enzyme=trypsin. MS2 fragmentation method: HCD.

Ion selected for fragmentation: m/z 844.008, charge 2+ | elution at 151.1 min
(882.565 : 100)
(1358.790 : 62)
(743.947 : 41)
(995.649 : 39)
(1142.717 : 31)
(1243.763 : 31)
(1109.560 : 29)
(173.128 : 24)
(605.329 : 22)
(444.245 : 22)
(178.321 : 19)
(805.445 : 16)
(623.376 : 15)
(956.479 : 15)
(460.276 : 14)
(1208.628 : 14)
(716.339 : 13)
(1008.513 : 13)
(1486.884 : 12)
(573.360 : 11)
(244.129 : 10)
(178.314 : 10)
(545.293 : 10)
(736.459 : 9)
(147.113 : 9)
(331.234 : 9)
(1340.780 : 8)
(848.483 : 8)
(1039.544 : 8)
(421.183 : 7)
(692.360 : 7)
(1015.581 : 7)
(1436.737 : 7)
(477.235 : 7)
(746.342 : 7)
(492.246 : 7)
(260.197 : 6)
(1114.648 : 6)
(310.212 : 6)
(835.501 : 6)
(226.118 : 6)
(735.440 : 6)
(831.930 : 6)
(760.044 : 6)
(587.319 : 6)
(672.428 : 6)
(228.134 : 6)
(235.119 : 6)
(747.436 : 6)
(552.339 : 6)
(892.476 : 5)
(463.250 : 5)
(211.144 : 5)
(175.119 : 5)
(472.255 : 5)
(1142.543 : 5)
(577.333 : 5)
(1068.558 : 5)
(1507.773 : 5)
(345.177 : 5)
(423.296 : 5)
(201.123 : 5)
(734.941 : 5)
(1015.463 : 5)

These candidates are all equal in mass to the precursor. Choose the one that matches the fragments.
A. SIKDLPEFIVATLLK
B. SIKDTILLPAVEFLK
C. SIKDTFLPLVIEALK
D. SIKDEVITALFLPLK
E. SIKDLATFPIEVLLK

Selected: C, SIKDTFLPLVIEALK.

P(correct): 99%
Marked peaks: 882.565 -> y8, 1358.790 -> y12, 743.947 -> y13^2, 995.649 -> y9, 1142.717 -> y10, 1243.763 -> y11, 173.128 -> a2, 444.245 -> b4, 805.445 -> b7, 623.376 -> int PLVIEA, 460.276 -> y4, 1486.884 -> y13, 573.360 -> y5, 244.129 -> int KD, 545.293 -> b5, 147.113 -> y1, 331.234 -> y3, 1340.780 -> y12-H2O, 692.360 -> b6, 1015.581 -> b9, 477.235 -> int DTFL, 492.246 -> int KDTF, 260.197 -> y2, 1114.648 -> b10, 310.212 -> int PLV, 735.440 -> y13-NH3^2, 672.428 -> y6, 552.339 -> int PLVIE, 211.144 -> int LP, 345.177 -> int KDT, 423.296 -> int LPLV, 201.123 -> b2, 734.941 -> y13-H2O^2